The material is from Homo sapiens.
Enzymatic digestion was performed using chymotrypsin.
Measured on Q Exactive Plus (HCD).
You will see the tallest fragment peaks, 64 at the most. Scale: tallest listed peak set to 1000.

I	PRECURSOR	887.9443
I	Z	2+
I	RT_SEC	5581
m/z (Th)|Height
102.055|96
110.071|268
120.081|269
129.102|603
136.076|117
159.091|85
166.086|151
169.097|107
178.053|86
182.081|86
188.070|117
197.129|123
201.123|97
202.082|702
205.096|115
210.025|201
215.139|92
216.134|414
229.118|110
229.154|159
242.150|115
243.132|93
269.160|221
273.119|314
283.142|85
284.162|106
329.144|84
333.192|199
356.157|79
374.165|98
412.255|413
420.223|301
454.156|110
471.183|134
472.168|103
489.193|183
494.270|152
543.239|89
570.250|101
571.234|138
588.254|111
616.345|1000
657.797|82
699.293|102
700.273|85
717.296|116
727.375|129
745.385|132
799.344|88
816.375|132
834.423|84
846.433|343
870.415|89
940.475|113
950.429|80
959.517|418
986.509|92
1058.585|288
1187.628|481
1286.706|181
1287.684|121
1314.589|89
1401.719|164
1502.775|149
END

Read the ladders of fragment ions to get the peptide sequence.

Neutral mass 1773.874 Da (precursor m/z 887.9443, 2+).

y ladder, starting at 19.018 for water plus a proton, read from the C-terminus:
y1 205.096: +186.078 = W
y2 333.192: +128.096 = K
y3 420.223: +87.031 = S
y5 616.345: +196.122 = maybe P + V; order not shown
y6 745.385: +129.040 = E
y7 846.433: +101.048 = T
y8 959.517: +113.084 = L/I
y9 1058.585: +99.068 = V
y10 1187.628: +129.043 = E
y11 1286.706: +99.078 = V
y12 1401.719: +115.013 = D
y13 1502.775: +101.056 = T
Remaining mass between the last y ion and MH+: 272.11 = a gap (residues unknown)

We read the b series from the N-terminus, starting from a proton (1.007):
b2 202.082: +201.075 = maybe N + S; order not shown
b3 273.119: +71.037 = A
b4 374.165: +101.046 = T
b5 489.193: +115.028 = D
b7 717.296: +228.103 = maybe D + L/I, or E + V, or M + P, or N + N; order not shown
b8 816.375: +99.079 = V

Reading, N- to C-terminus: {201.075}ATDVEVLTE{196.122}SKW (unresolved stretches are given as masses). L is written for L/I.

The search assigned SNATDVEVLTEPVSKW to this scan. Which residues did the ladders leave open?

The gap of 201.075 is SN, calculated 201.075.
The gap of 196.122 is PV, calculated 196.121.
Peptide mass: 1773.878 Da (calculated).

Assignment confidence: 0.99
Peaks accounted for:
imm(E) 102.055
imm(W) 159.091
internal PV 197.129
internal VE-CO 201.123
b2 202.082
y1 205.096
internal LT 215.139
internal SK 216.134
internal VE 229.118
b3 273.119
internal PVS 284.162
y2 333.192
b4-H2O 356.157
b4 374.165
internal PVSK 412.255
y3 420.223
b5-H2O 471.183
b5-NH3 472.168
b5 489.193
b6-H2O 570.250
b6-NH3 571.234
y5 616.345
b7-H2O 699.293
b7-NH3 700.273
b7 717.296
y6-H2O 727.375
y6 745.385
b8-NH3 799.344
b8 816.375
y7 846.433
y8 959.517
y9 1058.585
y10 1187.628
y11 1286.706
y12 1401.719
y13 1502.775